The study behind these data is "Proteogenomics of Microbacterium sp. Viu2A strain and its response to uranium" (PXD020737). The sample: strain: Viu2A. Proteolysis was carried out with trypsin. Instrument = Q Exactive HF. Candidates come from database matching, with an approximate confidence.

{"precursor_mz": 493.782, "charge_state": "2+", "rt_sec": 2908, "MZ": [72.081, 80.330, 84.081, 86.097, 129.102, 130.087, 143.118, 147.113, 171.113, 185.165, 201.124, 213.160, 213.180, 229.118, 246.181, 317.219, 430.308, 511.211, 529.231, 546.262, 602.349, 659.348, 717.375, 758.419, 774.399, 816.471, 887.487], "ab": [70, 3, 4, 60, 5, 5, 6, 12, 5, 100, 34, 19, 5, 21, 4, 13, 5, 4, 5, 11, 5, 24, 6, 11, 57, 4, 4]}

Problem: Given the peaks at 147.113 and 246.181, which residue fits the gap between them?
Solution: For a gap of 99.068, the match is valine (V), with residue mass 99.068.

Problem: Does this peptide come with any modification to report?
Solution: Yes, the peptide has deamidation on N4.

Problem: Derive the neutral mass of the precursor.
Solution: 985.549 Da; that is (m/z − 1.00728) times 2.

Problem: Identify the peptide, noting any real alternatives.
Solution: {"VLGN[+0.9840]GDIAVK": "99%"}

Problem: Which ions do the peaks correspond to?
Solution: 147.113 (y1) | 246.181 (y2) | 317.219 (y3) | 430.308 (y4) | 602.349 (y6) | 717.375 (y7) | 774.399 (y8) | 887.487 (y9) | 213.160 (b2) | 129.102 (y1-18) | 130.087 (y1-17) | 185.165 (a2) | 143.118 (LG-28 internal) | 171.113 (LG internal) | 201.124 (DI-28 internal) | 229.118 (DI internal) | 72.081 (imm V) | 84.081 (imm K-17) | 86.097 (imm L/I)

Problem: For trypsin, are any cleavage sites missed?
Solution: No missed cleavages.

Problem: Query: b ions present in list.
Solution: b2.

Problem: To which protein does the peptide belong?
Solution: 50S ribosomal protein L15 (rplO, A0ACD4B4E9, Microbacterium maritypicum), residues 178 to 187.